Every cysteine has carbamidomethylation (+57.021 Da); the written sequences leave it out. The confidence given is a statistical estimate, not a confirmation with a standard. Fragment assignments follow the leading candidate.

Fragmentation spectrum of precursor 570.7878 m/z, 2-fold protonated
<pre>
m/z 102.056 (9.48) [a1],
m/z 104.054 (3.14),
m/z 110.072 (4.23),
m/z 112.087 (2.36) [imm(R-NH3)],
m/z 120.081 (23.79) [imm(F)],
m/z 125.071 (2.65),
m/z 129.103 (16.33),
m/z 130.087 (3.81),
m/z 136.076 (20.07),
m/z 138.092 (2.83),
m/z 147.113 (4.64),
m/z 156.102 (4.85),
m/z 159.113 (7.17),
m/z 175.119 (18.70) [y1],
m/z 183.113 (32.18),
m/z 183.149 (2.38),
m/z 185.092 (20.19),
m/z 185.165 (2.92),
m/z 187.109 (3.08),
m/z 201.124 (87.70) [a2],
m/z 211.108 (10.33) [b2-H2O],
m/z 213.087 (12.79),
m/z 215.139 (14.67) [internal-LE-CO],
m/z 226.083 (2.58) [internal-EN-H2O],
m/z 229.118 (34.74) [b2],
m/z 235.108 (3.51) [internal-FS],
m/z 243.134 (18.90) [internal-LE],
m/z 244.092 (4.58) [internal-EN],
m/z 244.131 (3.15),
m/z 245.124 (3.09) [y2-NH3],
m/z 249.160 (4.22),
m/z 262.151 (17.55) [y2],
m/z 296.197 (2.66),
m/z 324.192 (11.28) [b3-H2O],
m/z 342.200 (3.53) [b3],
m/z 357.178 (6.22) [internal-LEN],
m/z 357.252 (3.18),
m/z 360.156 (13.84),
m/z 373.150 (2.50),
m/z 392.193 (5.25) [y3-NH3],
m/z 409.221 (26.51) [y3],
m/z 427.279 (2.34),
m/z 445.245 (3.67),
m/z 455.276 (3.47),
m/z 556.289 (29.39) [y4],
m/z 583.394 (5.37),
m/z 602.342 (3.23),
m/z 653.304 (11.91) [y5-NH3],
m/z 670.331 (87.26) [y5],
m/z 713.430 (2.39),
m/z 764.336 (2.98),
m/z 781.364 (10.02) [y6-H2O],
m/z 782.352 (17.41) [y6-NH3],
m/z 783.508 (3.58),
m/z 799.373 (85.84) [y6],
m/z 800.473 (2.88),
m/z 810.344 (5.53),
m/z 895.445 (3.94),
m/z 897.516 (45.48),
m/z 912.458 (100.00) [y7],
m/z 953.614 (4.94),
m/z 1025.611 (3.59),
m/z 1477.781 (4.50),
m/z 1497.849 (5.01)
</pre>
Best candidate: EVLENFFSR
Probability: 0.99
Modifications: none | Elemental formula: C52H77N13O16 | Monoisotopic mass: 1139.5611 Da | Precursor mass error: -0.1 ppm | Intensity explained: 70% | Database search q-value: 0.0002 | Source protein: Sarcoplasmic reticulum glycoprotein, putative (Tb04.1H19.730, Q584E9) | Organism: Trypanosoma brucei | Neutral mass: 1139.561 Da | Residues the ladder does not order: E1-V2

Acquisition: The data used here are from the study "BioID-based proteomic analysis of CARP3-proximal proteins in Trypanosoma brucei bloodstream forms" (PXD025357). organism=Trypanosoma brucei. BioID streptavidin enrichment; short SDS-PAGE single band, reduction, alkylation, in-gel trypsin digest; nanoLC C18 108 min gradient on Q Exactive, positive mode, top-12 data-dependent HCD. Sample details: material: cells; time: bloodstream form. The digest was prepared with trypsin. Instrument used: Q Exactive. Peaks come from MaxQuant's processed lists, in which most multiply charged fragments are given as 1+.